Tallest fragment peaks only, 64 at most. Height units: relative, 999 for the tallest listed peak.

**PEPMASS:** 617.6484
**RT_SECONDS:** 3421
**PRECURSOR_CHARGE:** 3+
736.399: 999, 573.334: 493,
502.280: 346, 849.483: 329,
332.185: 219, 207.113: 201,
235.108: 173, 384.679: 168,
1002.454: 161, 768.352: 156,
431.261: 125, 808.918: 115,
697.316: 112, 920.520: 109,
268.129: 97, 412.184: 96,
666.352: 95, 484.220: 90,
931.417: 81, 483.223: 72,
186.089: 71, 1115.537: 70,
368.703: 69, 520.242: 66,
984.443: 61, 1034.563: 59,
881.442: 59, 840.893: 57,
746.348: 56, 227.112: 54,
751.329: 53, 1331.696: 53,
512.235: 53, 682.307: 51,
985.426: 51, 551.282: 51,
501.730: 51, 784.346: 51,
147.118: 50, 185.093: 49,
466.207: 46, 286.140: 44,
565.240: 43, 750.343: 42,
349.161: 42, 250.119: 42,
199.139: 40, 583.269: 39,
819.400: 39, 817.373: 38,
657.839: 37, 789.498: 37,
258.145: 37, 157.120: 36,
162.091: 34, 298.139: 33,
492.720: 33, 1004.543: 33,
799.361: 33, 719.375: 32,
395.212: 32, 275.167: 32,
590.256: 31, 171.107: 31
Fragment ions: y7 736.399; y6 573.334; y8 849.483; a2 207.113; b2 235.108; b10 1002.454; y4 431.261; y16^2 808.918; y9 920.520; internal-PST-H2O 268.129; internal-PEAN 412.184; y13^2 666.352; b9 931.417; internal-PEANA 483.223; internal-AN 186.089; b11 1115.537; y7^2 368.703; b5 520.242; b10-H2O 984.443; y10 1034.563; y13 1331.696; internal-PSTPE 512.235; b10-NH3 985.426; internal-SP 185.093; internal-PST 286.140; internal-PSTPEA 583.269; b8 817.373; y13-NH3^2 657.839; y2-NH3 258.145; internal-PEA 298.139; b8-H2O 799.361; y7-NH3 719.375
Best match: FSPSTPEANALYAAVGQK
ID confidence: 0.99
Also possible: none found
Elemental formula: C83H127N21O27; Bonds covered: 8 of 17; Source protein: STEEP1 domain-containing protein (TGME49_269410, S8EY60); Species: Toxoplasma gondii; Order taken from the database: F1-S2, P3-T5, P6-A8, V15-K18

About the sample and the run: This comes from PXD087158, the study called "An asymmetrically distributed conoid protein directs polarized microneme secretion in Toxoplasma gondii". Material from Toxoplasma gondii ME49 was analysed. Recorded for this sample: extract: streptavidin enrichment of biotinylated proteins, in-gel tryptic digest. Proteins were cut into peptides with trypsin.